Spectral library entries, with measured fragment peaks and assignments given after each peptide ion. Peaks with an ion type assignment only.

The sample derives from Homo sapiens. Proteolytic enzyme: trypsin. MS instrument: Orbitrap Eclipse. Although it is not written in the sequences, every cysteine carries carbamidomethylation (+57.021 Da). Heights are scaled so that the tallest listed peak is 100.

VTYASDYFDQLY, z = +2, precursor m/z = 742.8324
120.08   61.9 "imm(F)",
136.07   100.0 "imm(Y)",
173.13   53.8 "a2+",
182.08   66.8 "y1+",
201.12   76.3 "b2+",
295.16   49.5 "y2+",
346.18   31.3 "b3-H2O+",
391.16   33.2 "internal FDQ",
435.22   20.7 "b4+",
637.28   41.6 "b6+",
800.34   47.8 "b7+"
Match confidence: high, 99%